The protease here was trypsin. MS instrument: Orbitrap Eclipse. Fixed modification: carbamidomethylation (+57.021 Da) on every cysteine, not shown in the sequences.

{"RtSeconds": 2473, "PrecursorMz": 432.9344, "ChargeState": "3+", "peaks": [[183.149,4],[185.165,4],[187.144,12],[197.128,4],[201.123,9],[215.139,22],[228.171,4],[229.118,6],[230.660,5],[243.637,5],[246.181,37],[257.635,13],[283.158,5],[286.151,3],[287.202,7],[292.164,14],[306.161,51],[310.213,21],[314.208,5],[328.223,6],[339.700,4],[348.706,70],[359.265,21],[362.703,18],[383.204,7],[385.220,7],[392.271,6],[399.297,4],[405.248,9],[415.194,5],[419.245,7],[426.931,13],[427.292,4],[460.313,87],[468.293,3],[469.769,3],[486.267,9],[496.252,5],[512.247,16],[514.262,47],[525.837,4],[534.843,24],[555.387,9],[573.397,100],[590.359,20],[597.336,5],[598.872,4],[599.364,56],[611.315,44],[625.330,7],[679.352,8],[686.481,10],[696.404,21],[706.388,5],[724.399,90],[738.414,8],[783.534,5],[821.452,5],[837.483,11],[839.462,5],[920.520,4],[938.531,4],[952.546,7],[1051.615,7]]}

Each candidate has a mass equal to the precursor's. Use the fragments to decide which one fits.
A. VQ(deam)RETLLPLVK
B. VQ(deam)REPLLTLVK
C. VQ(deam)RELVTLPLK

B: VQ(deam)REPLLTLVK. b and y ions matched to peaks: 13 for A, 24 for B and 8 for C.

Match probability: 98%
Ion assignments:
* 573.40 = y5
* 724.40 = b6
* 460.31 = y4
* 599.36 = y10++
* 306.16 = b5++
* 514.26 = b4
* 611.32 = b5
* 246.18 = y2
* 534.84 = y9++
* 215.14 = internal-LT
* 359.27 = y3
* 696.40 = a6
* 310.21 = internal-LLT-H2O
* 590.36 = y10-H2O++
* 362.70 = b6++
* 512.25 = internal-Q(deam)REP
* 257.64 = b4++
* 426.93 = parent-H2O+++
* 187.14 = internal-LT-CO
* 837.48 = b7
* 686.48 = y6
* 555.39 = y5-H2O
* 201.12 = a2
* 486.27 = a4
* 287.20 = y5++
* 385.22 = b3
* 383.20 = internal-REP
* 419.25 = b7++
* 1051.62 = b9
* 328.22 = internal-LLT
* 229.12 = b2
* 392.27 = y7++
* 415.19 = internal-Q(deam)RE
* 783.53 = y7
* 314.21 = internal-TLV
* 496.25 = b4-H2O
* 230.66 = y4++
* 706.39 = b6-H2O
* 197.13 = internal-LT-H2O
* 228.17 = y2-H2O
* 427.29 = internal-LTLV
* 938.53 = b8
* 920.52 = b8-H2O
* 525.84 = y9-H2O++
* 286.15 = internal-Q(deam)R
* 469.77 = b8++